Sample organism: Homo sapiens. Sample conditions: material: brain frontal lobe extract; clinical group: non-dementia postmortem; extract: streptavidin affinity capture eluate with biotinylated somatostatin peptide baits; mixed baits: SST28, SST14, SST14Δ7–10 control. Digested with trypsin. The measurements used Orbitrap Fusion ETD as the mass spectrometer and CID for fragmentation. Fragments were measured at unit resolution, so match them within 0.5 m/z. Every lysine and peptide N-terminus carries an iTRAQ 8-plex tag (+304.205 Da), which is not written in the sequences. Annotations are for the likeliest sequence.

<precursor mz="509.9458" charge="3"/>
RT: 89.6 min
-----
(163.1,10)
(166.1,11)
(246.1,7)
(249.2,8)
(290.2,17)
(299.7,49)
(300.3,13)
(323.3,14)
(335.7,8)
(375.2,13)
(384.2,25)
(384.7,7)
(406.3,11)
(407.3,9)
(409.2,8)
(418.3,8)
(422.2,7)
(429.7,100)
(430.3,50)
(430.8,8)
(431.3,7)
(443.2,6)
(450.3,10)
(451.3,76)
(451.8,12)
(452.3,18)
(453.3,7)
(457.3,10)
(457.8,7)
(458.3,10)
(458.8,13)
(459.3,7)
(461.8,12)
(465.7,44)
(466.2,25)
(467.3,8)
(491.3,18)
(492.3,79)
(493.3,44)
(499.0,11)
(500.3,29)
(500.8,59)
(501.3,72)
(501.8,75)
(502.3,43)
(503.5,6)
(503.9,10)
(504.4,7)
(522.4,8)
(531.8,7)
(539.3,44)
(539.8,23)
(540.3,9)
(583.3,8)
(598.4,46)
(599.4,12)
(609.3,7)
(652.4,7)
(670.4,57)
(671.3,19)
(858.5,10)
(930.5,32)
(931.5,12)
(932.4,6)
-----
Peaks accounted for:
  451.3 y1+ +K
  598.4 y2+ +F
  299.7 y2++
  858.5 y4+ +PY
  429.7 y4++
  583.3 b2+ +DY
  670.4 b3+ +S
  384.2 b4++ +P
  930.5 b5+ +Y
  465.7 b5++
  539.3 b6++ +F
  652.4 b3-H2O+
  375.2 b4-H2O++
  599.4 y2+ M+1
  671.3 b3+ M+1
  931.5 b5+ M+1
Rank 1: DYSPYFK 98%
Modified residues: only the fixed ones; Formula: C59[13C]14H106N14[15N]2O19; Bond coverage: 5 of 6; Observed mass: 1526.816 Da